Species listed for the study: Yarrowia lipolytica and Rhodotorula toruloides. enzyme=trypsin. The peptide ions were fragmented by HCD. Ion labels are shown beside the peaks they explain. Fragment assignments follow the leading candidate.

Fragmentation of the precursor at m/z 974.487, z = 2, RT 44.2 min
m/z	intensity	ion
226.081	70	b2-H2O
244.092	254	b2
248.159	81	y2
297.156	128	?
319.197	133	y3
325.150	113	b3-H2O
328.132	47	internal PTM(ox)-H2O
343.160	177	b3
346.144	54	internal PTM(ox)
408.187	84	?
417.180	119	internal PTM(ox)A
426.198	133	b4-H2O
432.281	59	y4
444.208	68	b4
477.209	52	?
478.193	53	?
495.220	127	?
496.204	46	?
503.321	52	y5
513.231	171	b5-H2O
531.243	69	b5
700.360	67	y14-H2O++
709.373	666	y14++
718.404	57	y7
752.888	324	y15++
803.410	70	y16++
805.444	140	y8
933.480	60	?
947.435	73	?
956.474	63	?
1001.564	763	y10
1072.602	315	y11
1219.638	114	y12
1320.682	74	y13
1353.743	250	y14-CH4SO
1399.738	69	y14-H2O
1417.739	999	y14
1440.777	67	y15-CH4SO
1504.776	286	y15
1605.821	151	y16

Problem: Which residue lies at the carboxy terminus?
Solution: Lysine, symbol K.

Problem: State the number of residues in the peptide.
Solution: The peptide has 19 residues.

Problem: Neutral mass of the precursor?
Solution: Take the m/z, subtract 1.00728, multiply what remains by 2, and you get 1946.959 Da.

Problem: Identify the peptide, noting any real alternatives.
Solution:
  ENVTSPTM(ox)APVSSQALATK 99%

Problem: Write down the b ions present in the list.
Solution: b2, b3, b4 and b5.